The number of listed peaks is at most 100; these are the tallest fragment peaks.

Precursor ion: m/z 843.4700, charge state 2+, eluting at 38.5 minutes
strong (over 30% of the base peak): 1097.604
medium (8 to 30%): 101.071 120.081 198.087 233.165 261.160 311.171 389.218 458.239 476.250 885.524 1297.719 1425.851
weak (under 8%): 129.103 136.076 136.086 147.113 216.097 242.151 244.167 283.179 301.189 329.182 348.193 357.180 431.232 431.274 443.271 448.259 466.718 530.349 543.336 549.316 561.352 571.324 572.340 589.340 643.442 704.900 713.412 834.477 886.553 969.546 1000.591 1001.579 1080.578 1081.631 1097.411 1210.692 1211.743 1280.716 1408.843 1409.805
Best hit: FIQSIPDNQLVRQK
Confidence: confident, 99%
Modifications: none
Formula: C75H124N22O22
Calculated monoisotopic mass: 1684.9261 Da
Cleavages seen: 8 of 13
Species: Homo sapiens
Residues whose order the peaks leave open: F1-I2, P6-D7, N8-L10, R12-Q13
What each peak is: 101.071 = immonium Q, 120.081 = immonium F, 129.103 = y1-H2O, 147.113 = y1, 198.087 = int QS-H2O, 216.097 = int QS, 233.165 = a2, 242.151 = int IQ, 261.160 = b2, 311.171 = int IQS-H2O, 329.182 = int IQS, 389.218 = b3, 431.274 = y3, 443.271 = y7²⁺, 448.259 = a4, 458.239 = b4-H2O, 476.250 = b4, 530.349 = y4, 549.316 = y9²⁺, 571.324 = b5-H2O, 589.340 = b5, 834.477 = parent-H2O²⁺, 885.524 = y7, 1080.578 = y9-NH3, 1097.604 = y9, 1210.692 = y10, 1280.716 = y11-NH3, 1297.719 = y11

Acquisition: Sample from Homo sapiens. Digestion enzyme: trypsin. Note that fragmentation was by HCD.